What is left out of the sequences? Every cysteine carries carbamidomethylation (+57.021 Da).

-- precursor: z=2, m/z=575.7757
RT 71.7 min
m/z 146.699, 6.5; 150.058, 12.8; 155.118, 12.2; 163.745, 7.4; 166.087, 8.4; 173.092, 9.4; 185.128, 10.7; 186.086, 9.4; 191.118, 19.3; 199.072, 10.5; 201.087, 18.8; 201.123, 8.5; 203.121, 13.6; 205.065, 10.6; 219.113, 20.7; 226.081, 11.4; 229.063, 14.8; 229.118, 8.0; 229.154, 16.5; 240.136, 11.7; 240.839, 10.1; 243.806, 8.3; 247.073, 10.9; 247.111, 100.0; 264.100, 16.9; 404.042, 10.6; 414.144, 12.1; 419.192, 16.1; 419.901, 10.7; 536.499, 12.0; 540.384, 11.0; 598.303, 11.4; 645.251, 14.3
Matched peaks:
150.058 → y1
191.118 → a2
219.113 → b2
247.111 → y2
419.192 → b4
Proposed peptide: AFAEALDSVPM (leaning)

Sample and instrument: Organism(s): Madurella mycetomatis. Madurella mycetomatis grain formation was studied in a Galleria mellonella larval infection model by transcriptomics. Mycelia grown 7 days in iron-deplete medium, ground in liquid nitrogen, SDS lysis, FASP tryptic digest; 250 ng peptides on Dionex RSLCnano with Q Exactive, 2 h 13 min gradient, Top15 DDA; Proteome Discoverer search. Conditions of this sample: strain: MM55; material: mycelia; treatment: iron limitation; time: 7 days; medium: iron-deplete yeast nitrogen base with glucose and glutamine, pH 6.5; extract: SDS lysate, FASP tryptic digest. Digestion of the proteins employed trypsin. Acquisition: HCD on Q Exactive.